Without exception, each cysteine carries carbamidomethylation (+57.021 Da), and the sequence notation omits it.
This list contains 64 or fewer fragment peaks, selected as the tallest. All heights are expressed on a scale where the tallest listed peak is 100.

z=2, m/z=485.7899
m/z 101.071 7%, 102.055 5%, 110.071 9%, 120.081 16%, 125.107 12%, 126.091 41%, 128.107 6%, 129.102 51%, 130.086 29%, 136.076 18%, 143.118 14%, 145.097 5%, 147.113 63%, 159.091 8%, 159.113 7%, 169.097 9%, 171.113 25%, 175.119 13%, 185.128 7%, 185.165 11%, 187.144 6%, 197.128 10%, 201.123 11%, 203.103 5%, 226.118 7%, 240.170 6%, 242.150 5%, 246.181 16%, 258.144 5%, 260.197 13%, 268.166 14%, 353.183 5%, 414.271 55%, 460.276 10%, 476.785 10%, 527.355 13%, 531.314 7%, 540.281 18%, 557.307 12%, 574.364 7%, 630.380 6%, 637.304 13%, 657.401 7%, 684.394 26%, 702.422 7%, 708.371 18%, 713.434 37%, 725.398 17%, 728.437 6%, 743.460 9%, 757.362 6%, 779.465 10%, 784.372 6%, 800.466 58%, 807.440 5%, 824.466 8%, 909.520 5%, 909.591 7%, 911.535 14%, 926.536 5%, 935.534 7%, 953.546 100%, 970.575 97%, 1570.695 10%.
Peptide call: (+42.01)-KSWIPAVK
Reliability: 0.90
Formula: C47H75N11O11
Theoretical neutral mass: 969.5648 Da
Backbone bonds with an ion: 6 of 7
Neutral mass: 969.565 Da
Stretches of unproven order: P5-A6
Annotated peaks: 129.102 y1-H2O+, 130.086 y1-NH3+, 143.118 a1+, 147.113 y1+, 159.091 imm(W), 171.113 b1+, 246.181 y2+, 258.144 b2+, 268.166 PAV internal, 414.271 y4+, 476.785 parent-H2O++, 527.355 y5+, 540.281 b4-NH3+, 557.307 b4+, 708.371 b6-NH3+, 713.434 y6+, 725.398 b6+, 800.466 y7+, 807.440 b7-NH3+, 824.466 b7+, 970.575 parent+

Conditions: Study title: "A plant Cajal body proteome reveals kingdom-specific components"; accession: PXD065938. The specimen is from Nicotiana benthamiana. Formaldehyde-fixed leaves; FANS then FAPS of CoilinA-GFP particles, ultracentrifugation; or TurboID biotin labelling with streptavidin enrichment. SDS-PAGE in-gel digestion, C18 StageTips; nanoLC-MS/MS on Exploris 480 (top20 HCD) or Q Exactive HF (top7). Recorded for this sample: material: leaf nuclear fractions and isolated Cajal bodies; extract: fluorescence-activated sorted nuclei and particles, crosslink reversed; method: label-free, Orbitrap Exploris 480, top20 HCD; pooled peak list. Cleaved with trypsin. Multiply charged fragments may be listed at their singly charged m/z, since the data were charge-deconvoluted.